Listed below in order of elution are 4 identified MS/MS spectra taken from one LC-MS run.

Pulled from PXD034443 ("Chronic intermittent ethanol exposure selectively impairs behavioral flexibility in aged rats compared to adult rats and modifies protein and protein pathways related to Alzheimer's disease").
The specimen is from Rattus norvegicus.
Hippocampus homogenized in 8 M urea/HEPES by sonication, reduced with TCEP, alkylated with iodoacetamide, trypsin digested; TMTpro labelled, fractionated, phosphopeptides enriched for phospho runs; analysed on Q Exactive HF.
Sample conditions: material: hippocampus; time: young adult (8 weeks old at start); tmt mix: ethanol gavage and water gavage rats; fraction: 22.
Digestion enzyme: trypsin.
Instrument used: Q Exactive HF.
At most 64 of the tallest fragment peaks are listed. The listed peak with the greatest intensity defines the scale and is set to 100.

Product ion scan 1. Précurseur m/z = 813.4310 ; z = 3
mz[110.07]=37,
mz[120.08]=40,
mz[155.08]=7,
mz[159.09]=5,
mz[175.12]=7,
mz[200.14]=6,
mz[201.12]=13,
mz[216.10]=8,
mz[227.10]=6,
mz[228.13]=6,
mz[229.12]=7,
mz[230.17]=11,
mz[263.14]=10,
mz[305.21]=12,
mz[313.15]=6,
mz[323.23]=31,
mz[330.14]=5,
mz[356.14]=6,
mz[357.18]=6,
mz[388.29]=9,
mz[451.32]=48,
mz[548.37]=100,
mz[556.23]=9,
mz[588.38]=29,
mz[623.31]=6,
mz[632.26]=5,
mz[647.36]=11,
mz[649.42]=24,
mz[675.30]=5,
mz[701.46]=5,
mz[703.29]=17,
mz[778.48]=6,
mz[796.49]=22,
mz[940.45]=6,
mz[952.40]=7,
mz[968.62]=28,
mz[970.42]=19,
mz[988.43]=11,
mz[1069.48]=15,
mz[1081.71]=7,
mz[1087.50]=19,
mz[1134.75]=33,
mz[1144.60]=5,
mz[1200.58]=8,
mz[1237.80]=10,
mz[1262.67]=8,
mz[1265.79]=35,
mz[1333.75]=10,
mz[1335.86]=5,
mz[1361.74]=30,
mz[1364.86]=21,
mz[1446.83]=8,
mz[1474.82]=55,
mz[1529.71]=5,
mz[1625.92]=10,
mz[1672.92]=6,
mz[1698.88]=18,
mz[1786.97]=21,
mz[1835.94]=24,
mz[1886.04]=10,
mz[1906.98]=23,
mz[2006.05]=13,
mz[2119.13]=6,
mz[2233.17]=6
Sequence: FPEEEAPSTVLSQNLFTPK[TMTpro], 99%
Intensity explained: 38% | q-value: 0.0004 | Measured neutral mass: 2437.271 Da
Marked peaks:
mz[110.07]=37 [?],
mz[120.08]=40 [imm F],
mz[155.08]=7 [?],
mz[159.09]=5 [?],
mz[175.12]=7 [?],
mz[200.14]=6 [?],
mz[201.12]=13 [?],
mz[216.10]=8 [?],
mz[227.10]=6 [?],
mz[228.13]=6 [?],
mz[229.12]=7 [?],
mz[230.17]=11 [?],
mz[263.14]=10 [?],
mz[305.21]=12 [whole tag],
mz[313.15]=6 [?],
mz[323.23]=31 [?],
mz[330.14]=5 [internal SQN],
mz[356.14]=6 [internal PEE],
mz[357.18]=6 [internal APST],
mz[388.29]=9 [?],
mz[451.32]=48 [y1],
mz[548.37]=100 [y2],
mz[556.23]=9 [internal PEEEA],
mz[588.38]=29 [?],
mz[623.31]=6 [?],
mz[632.26]=5 [b5],
mz[647.36]=11 [?],
mz[649.42]=24 [y3],
mz[675.30]=5 [a6],
mz[701.46]=5 [?],
mz[703.29]=17 [b6],
mz[778.48]=6 [y4-18],
mz[796.49]=22 [y4],
mz[940.45]=6 [?],
mz[952.40]=7 [?],
mz[968.62]=28 [?],
mz[970.42]=19 [b9-18],
mz[988.43]=11 [b9],
mz[1069.48]=15 [b10-18],
mz[1081.71]=7 [?],
mz[1087.50]=19 [b10],
mz[1134.75]=33 [?],
mz[1144.60]=5 [?],
mz[1200.58]=8 [b11],
mz[1237.80]=10 [?],
mz[1262.67]=8 [?],
mz[1265.79]=35 [?],
mz[1333.75]=10 [?],
mz[1335.86]=5 [?],
mz[1361.74]=30 [?],
mz[1364.86]=21 [?],
mz[1446.83]=8 [?],
mz[1474.82]=55 [?],
mz[1529.71]=5 [b14],
mz[1625.92]=10 [?],
mz[1672.92]=6 [?],
mz[1698.88]=18 [?],
mz[1786.97]=21 [?],
mz[1835.94]=24 [?],
mz[1886.04]=10 [?],
mz[1906.98]=23 [?],
mz[2006.05]=13 [?],
mz[2119.13]=6 [?],
mz[2233.17]=6 [?]

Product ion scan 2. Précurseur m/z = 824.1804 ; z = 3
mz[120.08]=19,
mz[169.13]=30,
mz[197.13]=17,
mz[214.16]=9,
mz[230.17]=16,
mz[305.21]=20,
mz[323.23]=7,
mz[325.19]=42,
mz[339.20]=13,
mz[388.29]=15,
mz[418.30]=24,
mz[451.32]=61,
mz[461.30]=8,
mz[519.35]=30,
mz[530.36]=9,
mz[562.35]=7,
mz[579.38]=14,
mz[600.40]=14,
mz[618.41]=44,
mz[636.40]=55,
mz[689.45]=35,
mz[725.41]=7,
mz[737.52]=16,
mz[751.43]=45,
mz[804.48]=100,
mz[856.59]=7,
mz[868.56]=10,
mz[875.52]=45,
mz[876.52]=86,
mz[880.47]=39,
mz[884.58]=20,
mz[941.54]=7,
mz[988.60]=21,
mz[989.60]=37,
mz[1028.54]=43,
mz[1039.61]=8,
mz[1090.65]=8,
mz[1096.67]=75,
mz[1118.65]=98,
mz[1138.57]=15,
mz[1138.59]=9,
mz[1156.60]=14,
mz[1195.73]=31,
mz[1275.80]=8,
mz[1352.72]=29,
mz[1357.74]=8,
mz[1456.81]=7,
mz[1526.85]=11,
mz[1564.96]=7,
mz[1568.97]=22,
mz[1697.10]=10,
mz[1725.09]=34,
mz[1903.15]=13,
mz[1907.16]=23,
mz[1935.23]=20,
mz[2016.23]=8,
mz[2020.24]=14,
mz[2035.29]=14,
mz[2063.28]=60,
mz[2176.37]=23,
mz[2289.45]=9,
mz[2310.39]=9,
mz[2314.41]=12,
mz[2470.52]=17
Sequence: [TMTpro]-K[TMTpro]FPDVPK[TMTpro]PLQILY, 99%
Intensity explained: 25% | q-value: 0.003 | Measured neutral mass: 2469.519 Da
Marked peaks:
mz[120.08]=19 [imm F],
mz[169.13]=30 [?],
mz[197.13]=17 [?],
mz[214.16]=9 [?],
mz[230.17]=16 [?],
mz[305.21]=20 [whole tag],
mz[323.23]=7 [?],
mz[325.19]=42 [?],
mz[339.20]=13 [internal PLQ],
mz[388.29]=15 [?],
mz[418.30]=24 [?],
mz[451.32]=61 [?],
mz[461.30]=8 [?],
mz[519.35]=30 [?],
mz[530.36]=9 [?],
mz[562.35]=7 [?],
mz[579.38]=14 [?],
mz[600.40]=14 [?],
mz[618.41]=44 [?],
mz[636.40]=55 [?],
mz[689.45]=35 [?],
mz[725.41]=7 [?],
mz[737.52]=16 [b1],
mz[751.43]=45 [?],
mz[804.48]=100 [?],
mz[856.59]=7 [a2],
mz[868.56]=10 [internal PK[TMTpro]PLQ],
mz[875.52]=45 [?],
mz[876.52]=86 [?],
mz[880.47]=39 [?],
mz[884.58]=20 [b2],
mz[941.54]=7 [?],
mz[988.60]=21 [?],
mz[989.60]=37 [?],
mz[1028.54]=43 [?],
mz[1039.61]=8 [?],
mz[1090.65]=8 [?],
mz[1096.67]=75 [b4],
mz[1118.65]=98 [?],
mz[1138.57]=15 [?],
mz[1138.59]=9 [?],
mz[1156.60]=14 [?],
mz[1195.73]=31 [b5],
mz[1275.80]=8 [y8],
mz[1352.72]=29 [?],
mz[1357.74]=8 [?],
mz[1456.81]=7 [?],
mz[1526.85]=11 [?],
mz[1564.96]=7 [?],
mz[1568.97]=22 [?],
mz[1697.10]=10 [a7],
mz[1725.09]=34 [b7],
mz[1903.15]=13 [?],
mz[1907.16]=23 [?],
mz[1935.23]=20 [b9],
mz[2016.23]=8 [?],
mz[2020.24]=14 [?],
mz[2035.29]=14 [a10],
mz[2063.28]=60 [b10],
mz[2176.37]=23 [b11],
mz[2289.45]=9 [b12],
mz[2310.39]=9 [?],
mz[2314.41]=12 [?],
mz[2470.52]=17 [p]

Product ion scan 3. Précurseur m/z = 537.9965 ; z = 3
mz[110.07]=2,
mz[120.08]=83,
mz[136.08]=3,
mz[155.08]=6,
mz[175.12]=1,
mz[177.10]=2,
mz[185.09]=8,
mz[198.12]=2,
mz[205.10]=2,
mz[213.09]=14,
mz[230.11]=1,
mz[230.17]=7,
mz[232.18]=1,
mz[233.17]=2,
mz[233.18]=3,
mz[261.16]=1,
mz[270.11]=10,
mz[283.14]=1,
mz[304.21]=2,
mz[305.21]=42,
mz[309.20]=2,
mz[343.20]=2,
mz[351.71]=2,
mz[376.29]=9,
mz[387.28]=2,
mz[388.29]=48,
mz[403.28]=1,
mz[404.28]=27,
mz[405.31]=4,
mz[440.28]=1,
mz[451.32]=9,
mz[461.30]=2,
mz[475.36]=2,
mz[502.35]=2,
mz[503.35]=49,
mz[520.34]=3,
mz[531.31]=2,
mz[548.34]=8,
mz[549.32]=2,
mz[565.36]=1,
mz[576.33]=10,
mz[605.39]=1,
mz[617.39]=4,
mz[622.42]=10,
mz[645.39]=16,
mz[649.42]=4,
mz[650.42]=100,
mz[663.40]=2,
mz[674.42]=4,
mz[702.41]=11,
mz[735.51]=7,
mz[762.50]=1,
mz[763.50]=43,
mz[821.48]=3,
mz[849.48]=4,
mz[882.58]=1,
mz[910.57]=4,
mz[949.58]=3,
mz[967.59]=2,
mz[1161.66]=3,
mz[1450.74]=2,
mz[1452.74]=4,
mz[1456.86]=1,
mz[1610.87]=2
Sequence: [TMTpro]-VVFIFGPD[Dehydrated]K[TMTpro], 90%
Intensity explained: 74% | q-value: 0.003 | Measured neutral mass: 1610.968 Da
Marked peaks:
mz[110.07]=2 [?],
mz[120.08]=83 [imm F],
mz[136.08]=3 [?],
mz[155.08]=6 [internal GP],
mz[175.12]=1 [?],
mz[177.10]=2 [internal FG-28],
mz[185.09]=8 [?],
mz[198.12]=2 [?],
mz[205.10]=2 [internal FG],
mz[213.09]=14 [?],
mz[230.11]=1 [?],
mz[230.17]=7 [?],
mz[232.18]=1 [?],
mz[233.17]=2 [internal FI-28],
mz[233.18]=3 [?],
mz[261.16]=1 [internal FI],
mz[270.11]=10 [?],
mz[283.14]=1 [?],
mz[304.21]=2 [?],
mz[305.21]=42 [whole tag],
mz[309.20]=2 [?],
mz[343.20]=2 [y4-17^2],
mz[351.71]=2 [y4^2],
mz[376.29]=9 [a1],
mz[387.28]=2 [?],
mz[388.29]=48 [?],
mz[403.28]=1 [?],
mz[404.28]=27 [b1],
mz[405.31]=4 [?],
mz[440.28]=1 [?],
mz[451.32]=9 [y1],
mz[461.30]=2 [?],
mz[475.36]=2 [a2],
mz[502.35]=2 [?],
mz[503.35]=49 [b2],
mz[520.34]=3 [?],
mz[531.31]=2 [y2-17],
mz[548.34]=8 [y2],
mz[549.32]=2 [?],
mz[565.36]=1 [?],
mz[576.33]=10 [?],
mz[605.39]=1 [?],
mz[617.39]=4 [?],
mz[622.42]=10 [a3],
mz[645.39]=16 [y3],
mz[649.42]=4 [?],
mz[650.42]=100 [b3],
mz[663.40]=2 [?],
mz[674.42]=4 [?],
mz[702.41]=11 [y4],
mz[735.51]=7 [a4],
mz[762.50]=1 [?],
mz[763.50]=43 [b4],
mz[821.48]=3 [?],
mz[849.48]=4 [y5],
mz[882.58]=1 [a5],
mz[910.57]=4 [b5],
mz[949.58]=3 [b6-18],
mz[967.59]=2 [b6],
mz[1161.66]=3 [b8],
mz[1450.74]=2 [?],
mz[1452.74]=4 [?],
mz[1456.86]=1 [?],
mz[1610.87]=2 [?]

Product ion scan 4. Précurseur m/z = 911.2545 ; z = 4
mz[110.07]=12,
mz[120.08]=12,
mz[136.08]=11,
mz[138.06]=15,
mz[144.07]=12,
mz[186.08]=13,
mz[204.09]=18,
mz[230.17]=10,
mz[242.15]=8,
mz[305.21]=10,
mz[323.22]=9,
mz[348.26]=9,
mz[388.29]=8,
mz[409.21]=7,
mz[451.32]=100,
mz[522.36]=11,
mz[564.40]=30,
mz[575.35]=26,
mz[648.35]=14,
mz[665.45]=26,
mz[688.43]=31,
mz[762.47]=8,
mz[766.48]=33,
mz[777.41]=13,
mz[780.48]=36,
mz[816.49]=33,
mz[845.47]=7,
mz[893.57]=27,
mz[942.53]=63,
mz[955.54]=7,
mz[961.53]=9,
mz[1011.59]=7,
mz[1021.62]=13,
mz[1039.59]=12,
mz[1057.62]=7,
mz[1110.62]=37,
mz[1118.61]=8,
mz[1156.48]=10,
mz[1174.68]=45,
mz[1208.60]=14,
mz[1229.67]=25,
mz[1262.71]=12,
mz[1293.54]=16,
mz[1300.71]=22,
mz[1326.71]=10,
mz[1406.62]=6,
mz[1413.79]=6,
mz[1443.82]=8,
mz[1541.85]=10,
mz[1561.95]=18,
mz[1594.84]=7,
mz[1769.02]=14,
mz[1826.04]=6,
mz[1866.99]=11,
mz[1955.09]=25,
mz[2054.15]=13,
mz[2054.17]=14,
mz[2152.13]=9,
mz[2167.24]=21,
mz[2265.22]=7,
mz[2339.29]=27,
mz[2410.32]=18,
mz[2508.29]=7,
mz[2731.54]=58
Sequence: [TMTpro]-AAQLQGS[Phospho]PAPEK[TMTpro]GEVLGDALQLDTLK[TMTpro], 95%
Intensity explained: 56% | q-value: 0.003 | Measured neutral mass: 3640.989 Da
Marked peaks:
mz[110.07]=12 [?],
mz[120.08]=12 [?],
mz[136.08]=11 [?],
mz[138.06]=15 [?],
mz[144.07]=12 [?],
mz[186.08]=13 [?],
mz[204.09]=18 [?],
mz[230.17]=10 [?],
mz[242.15]=8 [internal QL],
mz[305.21]=10 [whole tag],
mz[323.22]=9 [?],
mz[348.26]=9 [a1],
mz[388.29]=8 [?],
mz[409.21]=7 [?],
mz[451.32]=100 [y1],
mz[522.36]=11 [?],
mz[564.40]=30 [y2],
mz[575.35]=26 [b3],
mz[648.35]=14 [?],
mz[665.45]=26 [y3],
mz[688.43]=31 [b4],
mz[762.47]=8 [y4-18],
mz[766.48]=33 [?],
mz[777.41]=13 [?],
mz[780.48]=36 [y4],
mz[816.49]=33 [b5],
mz[845.47]=7 [internal PEK[TMTpro]GE],
mz[893.57]=27 [y5],
mz[942.53]=63 [b7-98],
mz[955.54]=7 [?],
mz[961.53]=9 [?],
mz[1011.59]=7 [?],
mz[1021.62]=13 [y6],
mz[1039.59]=12 [b8-98],
mz[1057.62]=7 [?],
mz[1110.62]=37 [b9-98],
mz[1118.61]=8 [?],
mz[1156.48]=10 [?],
mz[1174.68]=45 [?],
mz[1208.60]=14 [b9],
mz[1229.67]=25 [?],
mz[1262.71]=12 [?],
mz[1293.54]=16 [?],
mz[1300.71]=22 [?],
mz[1326.71]=10 [?],
mz[1406.62]=6 [?],
mz[1413.79]=6 [?],
mz[1443.82]=8 [?],
mz[1541.85]=10 [?],
mz[1561.95]=18 [?],
mz[1594.84]=7 [?],
mz[1769.02]=14 [b12-98],
mz[1826.04]=6 [b13-98],
mz[1866.99]=11 [b12],
mz[1955.09]=25 [b14-98],
mz[2054.15]=13 [b15-98],
mz[2054.17]=14 [?],
mz[2152.13]=9 [b15],
mz[2167.24]=21 [b16-98],
mz[2265.22]=7 [b16],
mz[2339.29]=27 [b18-98],
mz[2410.32]=18 [b19-98],
mz[2508.29]=7 [b19],
mz[2731.54]=58 [?]